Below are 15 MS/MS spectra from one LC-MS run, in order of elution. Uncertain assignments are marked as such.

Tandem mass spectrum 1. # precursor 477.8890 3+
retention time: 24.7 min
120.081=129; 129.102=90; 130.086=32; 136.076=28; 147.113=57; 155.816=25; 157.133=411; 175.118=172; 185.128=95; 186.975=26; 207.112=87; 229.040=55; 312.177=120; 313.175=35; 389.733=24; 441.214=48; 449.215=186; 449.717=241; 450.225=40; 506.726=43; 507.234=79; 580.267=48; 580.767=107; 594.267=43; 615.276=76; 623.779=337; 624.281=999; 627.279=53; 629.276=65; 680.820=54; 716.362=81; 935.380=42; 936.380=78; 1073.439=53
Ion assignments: none made
Assignment: none found
Precursor neutral mass: 1430.645 Da

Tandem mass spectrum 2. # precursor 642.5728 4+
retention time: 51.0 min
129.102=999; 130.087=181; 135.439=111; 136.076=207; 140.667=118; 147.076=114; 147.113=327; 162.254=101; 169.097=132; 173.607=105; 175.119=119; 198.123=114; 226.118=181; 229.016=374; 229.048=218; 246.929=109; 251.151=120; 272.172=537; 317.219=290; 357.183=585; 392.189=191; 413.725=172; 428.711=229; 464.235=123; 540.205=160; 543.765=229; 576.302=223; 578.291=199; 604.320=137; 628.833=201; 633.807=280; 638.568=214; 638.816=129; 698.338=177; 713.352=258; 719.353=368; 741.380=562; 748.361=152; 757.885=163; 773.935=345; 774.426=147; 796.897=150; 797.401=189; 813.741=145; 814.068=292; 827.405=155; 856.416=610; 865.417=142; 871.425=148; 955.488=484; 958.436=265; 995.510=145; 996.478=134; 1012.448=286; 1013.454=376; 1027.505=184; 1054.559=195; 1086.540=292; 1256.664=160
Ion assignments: 129.102 y1-18; 130.087 y1-17; 147.113 y1; 198.123 b2-18; 226.118 int PQ; 251.151 int HL; 317.219 y3; 357.183 b7^2; 413.725 b8^2; 428.711 y8^2; 543.765 b10^2; 576.302 b6; 604.320 y6; 628.833 y12^2; 698.338 b13-17^2; 713.352 b7; 719.353 y7; 741.380 y14^2; 748.361 b14-18^2; 796.897 y15-18^2; 797.401 y15-17^2; 813.741 y23^3; 856.416 y8; 871.425 y16^2; 955.488 y9; 996.478 y18^2; 1054.559 y10; 1086.540 b10; 1256.664 y12
Assignment: KSSSSVHLMEPQTTVVHN[Deamidated]ATDGIK
Assignment confidence: 98%
Molecular formula: C108H179N31O39S | Calculated monoisotopic mass: 2566.2697 Da | Bonds covered: 13 of 23 | Source protein: Isoform 5 of Calcium/calmodulin-dependent protein kinase type II subunit gamma (CAMK2G, Q13555-5) | Precursor neutral mass: 2566.262 Da

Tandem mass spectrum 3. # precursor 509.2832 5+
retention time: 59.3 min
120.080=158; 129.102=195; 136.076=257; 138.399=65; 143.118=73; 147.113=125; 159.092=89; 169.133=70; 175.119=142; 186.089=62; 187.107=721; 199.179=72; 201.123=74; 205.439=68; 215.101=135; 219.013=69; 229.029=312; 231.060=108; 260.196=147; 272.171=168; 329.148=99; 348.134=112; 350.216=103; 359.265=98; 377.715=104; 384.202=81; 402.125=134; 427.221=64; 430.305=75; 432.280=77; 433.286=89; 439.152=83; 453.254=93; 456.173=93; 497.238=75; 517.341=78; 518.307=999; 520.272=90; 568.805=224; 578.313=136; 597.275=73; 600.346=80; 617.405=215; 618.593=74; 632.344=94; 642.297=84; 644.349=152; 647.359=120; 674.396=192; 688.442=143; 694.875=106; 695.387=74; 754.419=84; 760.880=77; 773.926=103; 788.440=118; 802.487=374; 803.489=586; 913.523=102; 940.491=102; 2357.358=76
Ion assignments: 175.119 y1; 272.171 y2; 377.715 y7^2; 568.805 y11^2; 600.346 y5; 647.359 b13^2; 695.387 b14-17^2; 754.419 y7; 773.926 y15^2; 788.440 b8; 940.491 y9
Assignment: AGLQHLAPAHPLSLPVAN[Deamidated]GPAKEPR
Assignment confidence: 90%
Molecular formula: C114H184N34O32 | Calculated monoisotopic mass: 2541.3816 Da | Bonds covered: 9 of 24 | Source protein: Diacylglycerol kinase iota (DGKI, O75912) | Precursor neutral mass: 2541.380 Da

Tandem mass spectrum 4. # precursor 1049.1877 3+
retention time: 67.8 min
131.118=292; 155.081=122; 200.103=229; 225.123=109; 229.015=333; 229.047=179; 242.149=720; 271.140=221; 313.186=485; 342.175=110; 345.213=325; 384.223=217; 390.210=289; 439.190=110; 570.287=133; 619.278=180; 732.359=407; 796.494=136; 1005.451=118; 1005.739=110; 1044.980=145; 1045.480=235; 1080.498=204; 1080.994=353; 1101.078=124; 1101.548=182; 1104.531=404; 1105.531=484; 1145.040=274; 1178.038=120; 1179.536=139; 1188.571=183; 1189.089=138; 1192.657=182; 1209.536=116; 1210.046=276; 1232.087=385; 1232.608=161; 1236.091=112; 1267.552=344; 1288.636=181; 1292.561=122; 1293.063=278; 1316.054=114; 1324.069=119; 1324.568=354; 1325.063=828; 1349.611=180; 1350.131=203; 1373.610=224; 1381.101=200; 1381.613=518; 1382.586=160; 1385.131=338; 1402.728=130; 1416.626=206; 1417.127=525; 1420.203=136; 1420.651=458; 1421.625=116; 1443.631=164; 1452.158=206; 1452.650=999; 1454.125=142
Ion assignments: 200.103 b3; 271.140 b4; 342.175 b5; 345.213 y3; 439.190 b6-18; 570.287 b7; 796.494 y7; 1045.480 b23-18^2; 1101.548 y22^2; 1145.040 y23^2; 1188.571 y24^2; 1192.657 y12; 1232.087 y25^2; 1288.636 y26^2
Assignment: GAAAADLLSSSPESQHGGTQ[Deamidated]SPGGGQPLLQPTK
Assignment confidence: 40%
Also possible: GAAAADLLSSSPESQ[Deamidated]HGGTQSPGGGQPLLQPTK [40%]
Precursor neutral mass: 3144.541 Da

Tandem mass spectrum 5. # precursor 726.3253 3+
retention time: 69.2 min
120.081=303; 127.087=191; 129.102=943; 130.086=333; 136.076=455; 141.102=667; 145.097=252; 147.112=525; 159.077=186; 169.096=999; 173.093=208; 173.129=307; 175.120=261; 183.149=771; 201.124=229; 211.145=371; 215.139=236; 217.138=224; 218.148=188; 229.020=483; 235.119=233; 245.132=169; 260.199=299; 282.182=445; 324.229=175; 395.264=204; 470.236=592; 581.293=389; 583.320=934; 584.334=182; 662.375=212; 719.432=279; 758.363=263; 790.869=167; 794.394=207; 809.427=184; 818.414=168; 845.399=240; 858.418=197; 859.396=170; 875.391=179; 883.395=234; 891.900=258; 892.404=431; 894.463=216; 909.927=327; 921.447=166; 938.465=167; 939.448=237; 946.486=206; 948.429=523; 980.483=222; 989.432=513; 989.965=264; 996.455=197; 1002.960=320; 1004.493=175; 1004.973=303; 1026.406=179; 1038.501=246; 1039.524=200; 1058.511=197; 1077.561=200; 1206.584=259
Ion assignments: 120.081 imm(F); 129.102 y1-18; 130.086 y1-17; 145.097 a2; 147.112 y1; 173.093 b2; 201.124 y2-17; 218.148 y2; 662.375 y6; 845.399 y15^2; 875.391 b9; 909.927 y16^2; 1002.960 y18^2; 1026.406 b10; 1038.501 y9
Assignment: ATGEESTQAEISC[Carbamidomethyl]ESPFLAK + a sodium ion in place of a proton (+21.982 Da) (site open)
Assignment confidence: 40%
Precursor neutral mass: 2175.954 Da

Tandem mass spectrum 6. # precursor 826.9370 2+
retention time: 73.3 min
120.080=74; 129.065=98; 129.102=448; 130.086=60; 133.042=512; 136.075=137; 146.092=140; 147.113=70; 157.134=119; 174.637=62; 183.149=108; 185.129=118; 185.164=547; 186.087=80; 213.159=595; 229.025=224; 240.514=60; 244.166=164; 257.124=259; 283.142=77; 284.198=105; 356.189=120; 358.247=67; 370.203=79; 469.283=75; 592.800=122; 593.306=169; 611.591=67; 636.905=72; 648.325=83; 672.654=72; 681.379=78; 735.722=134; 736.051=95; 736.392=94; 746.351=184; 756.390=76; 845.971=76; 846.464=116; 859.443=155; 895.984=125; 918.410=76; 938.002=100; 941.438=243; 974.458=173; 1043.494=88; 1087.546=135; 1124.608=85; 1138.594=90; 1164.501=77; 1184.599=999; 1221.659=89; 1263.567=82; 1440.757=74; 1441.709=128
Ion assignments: 129.065 int AG; 129.102 y1-18; 130.086 y1-17; 147.113 y1; 157.134 int IA-28; 185.129 int IA; 185.164 a2; 186.087 int GQ; 213.159 b2; 244.166 y2; 257.124 int AGQ; 283.142 int GQP; 284.198 b3; 469.283 b5; 592.800 y11^2; 593.306 y11^2 M+1; 648.325 y12-17^2; 746.351 y7; 859.443 y8; 974.458 y9; 1087.546 y10; 1184.599 y11
Assignment: VIAGQPLDINMAGEPK
Assignment confidence: 99%
Molecular formula: C72H121N19O23S | Calculated monoisotopic mass: 1651.8603 Da | Bonds covered: 9 of 15 | Source protein: RNA-binding Raly-like protein (RALYL, Q86SE5) | Precursor neutral mass: 1651.859 Da

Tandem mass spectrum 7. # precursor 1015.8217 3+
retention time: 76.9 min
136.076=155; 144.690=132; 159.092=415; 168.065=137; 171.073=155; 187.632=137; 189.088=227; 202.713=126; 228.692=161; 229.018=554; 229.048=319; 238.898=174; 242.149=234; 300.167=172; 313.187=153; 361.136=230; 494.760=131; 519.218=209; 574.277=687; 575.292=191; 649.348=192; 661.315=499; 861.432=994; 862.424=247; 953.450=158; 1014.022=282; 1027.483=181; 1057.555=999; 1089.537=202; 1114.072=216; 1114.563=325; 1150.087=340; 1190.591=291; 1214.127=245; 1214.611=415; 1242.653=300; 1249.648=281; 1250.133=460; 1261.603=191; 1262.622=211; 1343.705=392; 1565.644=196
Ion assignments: 159.092 y3-18^2; 171.073 b2-18; 189.088 b2; 242.149 int LQ; 361.136 b4; 649.348 y6; 861.432 y8; 1057.555 y10; 1114.563 y21^2; 1150.087 y22^2; 1214.611 y23^2; 1242.653 y12; 1250.133 y24^2; 1343.705 y13
Assignment: STGDWAEASLQQEN[Deamidated]AITGKPVPDSLNSTK
Assignment confidence: 60%
Also possible: STGDWAEASLQ[Deamidated]QENAITGKPVPDSLNSTK [10%]; STGDWAEASLQQ[Deamidated]ENAITGKPVPDSLNSTK [10%]
Source protein: Reticulon-3 (RTN3, O95197) | Precursor neutral mass: 3044.443 Da

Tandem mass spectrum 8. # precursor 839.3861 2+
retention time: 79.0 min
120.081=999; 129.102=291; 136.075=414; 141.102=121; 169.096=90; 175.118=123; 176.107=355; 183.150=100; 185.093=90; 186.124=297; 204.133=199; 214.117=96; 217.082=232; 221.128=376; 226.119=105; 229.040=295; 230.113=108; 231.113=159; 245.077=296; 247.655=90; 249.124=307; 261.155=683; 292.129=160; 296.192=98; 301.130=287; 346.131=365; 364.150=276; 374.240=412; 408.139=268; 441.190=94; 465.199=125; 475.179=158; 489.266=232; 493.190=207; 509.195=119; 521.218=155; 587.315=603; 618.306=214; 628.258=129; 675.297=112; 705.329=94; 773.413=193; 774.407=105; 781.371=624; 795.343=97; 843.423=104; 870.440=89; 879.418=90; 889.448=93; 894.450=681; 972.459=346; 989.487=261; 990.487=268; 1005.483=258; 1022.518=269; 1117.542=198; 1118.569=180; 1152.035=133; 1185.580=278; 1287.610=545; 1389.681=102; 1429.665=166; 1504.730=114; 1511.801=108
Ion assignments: none made
Assignment: no confident match
Precursor neutral mass: 1676.758 Da

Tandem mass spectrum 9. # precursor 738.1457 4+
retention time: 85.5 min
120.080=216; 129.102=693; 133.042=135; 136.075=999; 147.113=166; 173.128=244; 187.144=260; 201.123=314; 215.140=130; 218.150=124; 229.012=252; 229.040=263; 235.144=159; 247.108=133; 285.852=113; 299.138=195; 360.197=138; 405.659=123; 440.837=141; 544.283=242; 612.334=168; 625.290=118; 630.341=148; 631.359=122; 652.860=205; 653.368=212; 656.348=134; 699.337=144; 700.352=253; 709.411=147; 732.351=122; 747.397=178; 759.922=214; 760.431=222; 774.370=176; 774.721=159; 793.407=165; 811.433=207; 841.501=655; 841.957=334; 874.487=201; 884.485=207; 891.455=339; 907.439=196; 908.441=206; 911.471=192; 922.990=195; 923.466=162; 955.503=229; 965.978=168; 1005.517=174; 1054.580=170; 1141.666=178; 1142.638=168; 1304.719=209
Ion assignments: 129.102 y1-18; 136.075 imm(Y); 147.113 y1; 201.123 y2-17; 218.150 y2; 544.283 b11-18^2; 652.860 y13^2; 653.368 y13^2 M+1; 709.411 y14^2; 759.922 y15^2; 811.433 b22^3; 841.501 y9; 891.455 b9; 911.471 b26^3; 922.990 y17^2; 1141.666 y12; 1304.719 y13
Assignment: VPGPKDPAELTYYTLYN[Deamidated]GKPLLGTAAAK
Assignment confidence: 90%
Molecular formula: C137H213N31O41 | Calculated monoisotopic mass: 2948.5535 Da | Bonds covered: 10 of 27 | Source protein: UPF0606 protein KIAA1549L (KIAA1549L, Q6ZVL6) | Precursor neutral mass: 2948.554 Da

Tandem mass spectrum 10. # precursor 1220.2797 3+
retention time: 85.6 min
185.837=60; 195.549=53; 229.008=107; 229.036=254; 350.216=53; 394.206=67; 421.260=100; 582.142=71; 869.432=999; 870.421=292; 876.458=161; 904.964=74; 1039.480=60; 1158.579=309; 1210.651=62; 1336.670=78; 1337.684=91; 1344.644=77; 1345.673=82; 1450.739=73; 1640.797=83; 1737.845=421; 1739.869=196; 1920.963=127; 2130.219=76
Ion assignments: 350.216 b3; 394.206 b8-18^2; 421.260 b4; 869.432 y17^2; 876.458 b9; 1158.579 y12; 1336.670 b13; 1337.684 b13 M+1; 1344.644 y13; 1450.739 b14; 1640.797 y16; 1737.845 y17; 1920.963 b18
Assignment: LHVAPTGEAPTYVNTQQIPPQAWPAAVSSAESSPR selected as M+1
Assignment confidence: 90%
Molecular formula: C162H249N45O52 | Calculated monoisotopic mass: 3656.8223 Da | Bonds covered: 9 of 34 | Source protein: SHC-transforming protein 3 (SHC3, Q92529) | Precursor neutral mass: 3657.817 Da (M+1 peak)

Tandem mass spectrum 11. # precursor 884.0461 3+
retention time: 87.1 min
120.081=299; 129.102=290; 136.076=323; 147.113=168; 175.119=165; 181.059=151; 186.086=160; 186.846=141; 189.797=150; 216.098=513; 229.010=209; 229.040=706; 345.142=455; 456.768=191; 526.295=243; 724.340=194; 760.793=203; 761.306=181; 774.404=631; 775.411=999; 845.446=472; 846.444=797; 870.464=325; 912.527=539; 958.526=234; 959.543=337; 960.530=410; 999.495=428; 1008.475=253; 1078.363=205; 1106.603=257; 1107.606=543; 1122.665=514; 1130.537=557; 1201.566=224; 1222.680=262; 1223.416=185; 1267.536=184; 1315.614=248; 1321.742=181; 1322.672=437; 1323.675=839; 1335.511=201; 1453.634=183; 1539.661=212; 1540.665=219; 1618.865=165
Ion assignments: 129.102 y1-18; 147.113 y1; 526.295 y4; 760.793 b13^2; 870.464 y7; 999.495 y8; 1078.363 b8; 1130.537 y9; 1201.566 y10; 1315.614 y11; 1335.511 b11
Assignment: KPDC[Carbamidomethyl]DDW[Dioxidation]ESGLNAMEC[Carbamidomethyl]ALHLEK
Assignment confidence: 35%
Precursor neutral mass: 2649.116 Da

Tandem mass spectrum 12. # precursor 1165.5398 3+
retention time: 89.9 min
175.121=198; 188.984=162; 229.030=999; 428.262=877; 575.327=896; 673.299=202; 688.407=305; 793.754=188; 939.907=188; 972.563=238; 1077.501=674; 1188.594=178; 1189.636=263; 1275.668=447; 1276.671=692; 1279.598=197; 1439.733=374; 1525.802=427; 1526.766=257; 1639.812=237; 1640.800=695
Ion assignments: 175.121 y1; 428.262 y4; 575.327 y5; 673.299 b11-18^2; 688.407 y6; 972.563 y9; 1275.668 y12; 1276.671 y12 M+1; 1639.812 y15
Assignment: NWM[Oxidation]TRQASRESTDGSMNSYSSEGNLIFPGVR selected as M+1
Assignment confidence: 30%
Also possible: NWMTRQASRESTDGSM[Oxidation]NSYSSEGNLIFPGVR selected as M+1 [20%]; NW[Oxidation]MTRQASRESTDGSMNSYSSEGNLIFPGVR selected as M+1 [5%]
Precursor neutral mass: 3493.598 Da (M+1 peak)

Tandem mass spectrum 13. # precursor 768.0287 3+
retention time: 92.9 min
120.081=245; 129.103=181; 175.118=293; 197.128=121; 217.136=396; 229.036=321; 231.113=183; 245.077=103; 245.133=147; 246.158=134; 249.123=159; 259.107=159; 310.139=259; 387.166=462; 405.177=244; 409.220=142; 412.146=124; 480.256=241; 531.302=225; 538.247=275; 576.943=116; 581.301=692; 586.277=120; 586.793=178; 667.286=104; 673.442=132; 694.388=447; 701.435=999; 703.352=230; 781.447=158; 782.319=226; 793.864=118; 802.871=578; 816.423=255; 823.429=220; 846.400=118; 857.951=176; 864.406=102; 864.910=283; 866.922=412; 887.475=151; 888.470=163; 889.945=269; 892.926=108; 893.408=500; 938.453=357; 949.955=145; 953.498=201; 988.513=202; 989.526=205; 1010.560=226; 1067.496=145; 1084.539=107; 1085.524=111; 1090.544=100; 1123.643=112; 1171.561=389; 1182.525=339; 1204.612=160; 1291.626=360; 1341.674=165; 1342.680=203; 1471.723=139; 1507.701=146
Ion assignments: 120.081 imm(F); 175.118 y1; 246.158 y2; 249.123 a2; 259.107 b2-18; 387.166 b3-18; 405.177 b3; 531.302 y4; 586.277 y10^2; 781.447 y6; 864.406 y15^2; 892.926 y16^2; 953.498 y8; 1067.496 y9-17; 1084.539 y9; 1171.561 y10; 1341.674 y12; 1342.680 y12 M+1
Assignment: EFQIGPC[Carbamidomethyl]EGISMGDHLWVAR
Assignment confidence: 99%
Molecular formula: C101H152N28O30S2 | Calculated monoisotopic mass: 2301.0671 Da | Bonds covered: 11 of 19 | Source protein: Glutamine synthetase (GLUL, P15104) | Precursor neutral mass: 2301.064 Da

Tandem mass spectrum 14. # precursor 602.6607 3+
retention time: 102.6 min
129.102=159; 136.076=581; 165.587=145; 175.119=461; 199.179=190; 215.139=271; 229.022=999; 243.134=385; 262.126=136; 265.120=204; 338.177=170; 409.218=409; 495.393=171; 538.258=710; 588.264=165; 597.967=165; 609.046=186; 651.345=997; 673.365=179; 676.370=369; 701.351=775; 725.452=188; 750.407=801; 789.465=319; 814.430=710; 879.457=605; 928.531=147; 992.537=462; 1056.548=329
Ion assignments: 136.076 imm(Y); 175.119 y1; 215.139 int LE-28; 243.134 int LE; 338.177 y2; 409.218 y3; 538.258 y4; 588.264 b6; 651.345 y5; 701.351 b7; 750.407 y6; 814.430 b8; 879.457 y7; 992.537 y8; 1056.548 b10
Assignment: KETGN[Deamidated]GIILEVLEAYR
Assignment confidence: 90%
Molecular formula: C80H132N20O27 | Calculated monoisotopic mass: 1804.9571 Da | Bonds covered: 10 of 15 | Source protein: Protein piccolo (PCLO, Q9Y6V0) | Precursor neutral mass: 1804.960 Da

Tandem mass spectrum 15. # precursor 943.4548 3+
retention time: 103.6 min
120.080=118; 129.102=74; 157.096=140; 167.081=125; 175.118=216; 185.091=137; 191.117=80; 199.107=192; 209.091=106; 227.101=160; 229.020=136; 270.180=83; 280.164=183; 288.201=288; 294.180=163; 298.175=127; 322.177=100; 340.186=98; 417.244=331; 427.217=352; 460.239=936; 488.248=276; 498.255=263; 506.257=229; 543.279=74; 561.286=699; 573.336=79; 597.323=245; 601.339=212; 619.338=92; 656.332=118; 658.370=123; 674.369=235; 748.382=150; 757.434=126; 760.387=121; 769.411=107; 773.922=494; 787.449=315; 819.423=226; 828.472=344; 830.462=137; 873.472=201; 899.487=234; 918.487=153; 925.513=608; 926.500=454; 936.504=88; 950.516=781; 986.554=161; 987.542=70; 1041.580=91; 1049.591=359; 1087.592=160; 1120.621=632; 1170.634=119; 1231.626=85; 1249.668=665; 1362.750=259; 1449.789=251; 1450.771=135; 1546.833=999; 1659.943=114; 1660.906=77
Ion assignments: 120.080 imm(F); 175.118 y1; 191.117 a2; 288.201 y2; 658.370 y5; 757.434 y6; 828.472 y7; 1041.580 y9; 1170.634 y10
Assignment: AFEESRYPWQESFENVAVC[Carbamidomethyl]LPLR selected as M+1
Assignment confidence: 85%
Molecular formula: C128H187N33O38S | Calculated monoisotopic mass: 2826.3435 Da | Bonds covered: 7 of 22 | Source protein: Protein ZNF365 (ZNF365, Q70YC5) | Precursor neutral mass: 2827.343 Da (M+1 peak)

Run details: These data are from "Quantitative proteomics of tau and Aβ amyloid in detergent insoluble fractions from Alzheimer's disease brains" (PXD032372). The sample was sourced from Homo sapiens. Digestion enzyme: trypsin. Mass spectrometer: Orbitrap Eclipse. Fragmentation method: HCD.